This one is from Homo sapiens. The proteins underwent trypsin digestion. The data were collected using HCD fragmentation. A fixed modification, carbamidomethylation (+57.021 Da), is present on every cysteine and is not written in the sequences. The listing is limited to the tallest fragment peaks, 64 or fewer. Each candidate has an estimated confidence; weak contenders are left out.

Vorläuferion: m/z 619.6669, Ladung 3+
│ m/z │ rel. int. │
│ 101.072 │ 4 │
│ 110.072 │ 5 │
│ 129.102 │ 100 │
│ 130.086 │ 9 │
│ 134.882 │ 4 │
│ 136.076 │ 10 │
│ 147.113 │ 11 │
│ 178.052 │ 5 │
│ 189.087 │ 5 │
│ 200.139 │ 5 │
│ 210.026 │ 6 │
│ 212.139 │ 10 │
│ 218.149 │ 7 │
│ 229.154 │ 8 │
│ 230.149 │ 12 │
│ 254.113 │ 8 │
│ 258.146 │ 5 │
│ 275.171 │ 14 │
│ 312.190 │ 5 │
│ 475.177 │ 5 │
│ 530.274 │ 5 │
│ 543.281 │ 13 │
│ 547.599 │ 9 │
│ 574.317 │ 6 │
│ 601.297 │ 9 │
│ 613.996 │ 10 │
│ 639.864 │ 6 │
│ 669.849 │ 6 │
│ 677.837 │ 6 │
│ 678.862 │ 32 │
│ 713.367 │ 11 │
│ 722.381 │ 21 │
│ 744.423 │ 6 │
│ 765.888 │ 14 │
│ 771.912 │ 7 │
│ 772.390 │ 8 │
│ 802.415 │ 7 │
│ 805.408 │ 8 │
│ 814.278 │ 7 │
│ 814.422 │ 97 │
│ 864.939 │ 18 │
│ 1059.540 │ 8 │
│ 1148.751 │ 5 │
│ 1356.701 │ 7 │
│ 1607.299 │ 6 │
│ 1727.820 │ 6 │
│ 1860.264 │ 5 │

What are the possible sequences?
KTPSSPSLGSLQQRDGAK (confidence 99%)

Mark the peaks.
129.10 [y1-H2O]; 814.42 [y16++]; 678.86 [y13++]; 722.38 [y14++]; 864.94 [y17++]; 275.17 [y3]; 765.89 [y15++]; 543.28 [y16+++]; 230.15 [b2]; 713.37 [y14-H2O++]; 147.11 [y1]; 212.14 [b2-H2O]; 614.00 [prec-NH3+++]; 130.09 [y1-NH3]; 805.41 [y16-H2O++]; 1059.54 [y10]; 218.15 [y2]; 1356.70 [y13]; 802.42 [y7]; 669.85 [y13-H2O++]; 530.27 [y10++]; 258.15 [y3-NH3]; 200.14 [y2-H2O]; 101.07 [imm Q]